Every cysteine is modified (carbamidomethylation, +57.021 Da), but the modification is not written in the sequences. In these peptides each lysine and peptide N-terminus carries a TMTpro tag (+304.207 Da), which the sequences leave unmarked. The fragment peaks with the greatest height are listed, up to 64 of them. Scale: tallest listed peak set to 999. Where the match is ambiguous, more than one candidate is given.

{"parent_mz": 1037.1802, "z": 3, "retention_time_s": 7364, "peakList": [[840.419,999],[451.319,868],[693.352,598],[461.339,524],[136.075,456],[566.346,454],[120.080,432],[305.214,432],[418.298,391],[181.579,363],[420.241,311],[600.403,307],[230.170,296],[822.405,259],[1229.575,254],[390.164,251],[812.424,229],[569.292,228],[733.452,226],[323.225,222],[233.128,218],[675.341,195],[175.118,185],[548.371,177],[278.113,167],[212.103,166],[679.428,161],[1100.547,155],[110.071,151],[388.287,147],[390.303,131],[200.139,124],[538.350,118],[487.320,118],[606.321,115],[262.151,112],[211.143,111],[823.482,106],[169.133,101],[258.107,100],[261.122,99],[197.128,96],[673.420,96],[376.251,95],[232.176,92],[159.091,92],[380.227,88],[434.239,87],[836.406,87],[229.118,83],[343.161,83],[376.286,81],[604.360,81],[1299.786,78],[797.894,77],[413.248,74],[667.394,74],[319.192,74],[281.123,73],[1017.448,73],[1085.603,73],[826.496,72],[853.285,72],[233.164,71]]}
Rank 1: DWSFPYEYNYGLQGGMAFLDK
Certainty: secure
Modified residues: only the fixed ones
Cleavages seen: 11 of 20
Protein match: Atlastin-3 (Atl3, Q91YH5)
Taxon: Mus musculus
Order not fixed by the main ion series: P5-Y6, Y8-G14, G15-A17
Peak assignments: y1 (451.32) | y2 (566.35) | y3 (679.43) | y4 (826.50) | y7 (1085.60) | b1 (420.24) | b2 (606.32) | b3 (693.35) | b4 (840.42) | b6 (1100.55) | b7 (1229.58) | b3-H2O (675.34) | b4-H2O (822.41) | a4 (812.42) | internal-LD (229.12) | internal-PY-CO (233.13) | internal-PY (261.12) | internal-YN (278.11) | internal-PYE (390.16) | imm F (120.08) | imm Y (136.08) | imm W (159.09) | intact tag (305.21)

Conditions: The sample analysed here came from Mus musculus. Sample details: material: chondrocytes; extract: total protein (unenriched); fraction: 10. Enzyme used for proteolysis: trypsin. MS used: Orbitrap Fusion Lumos.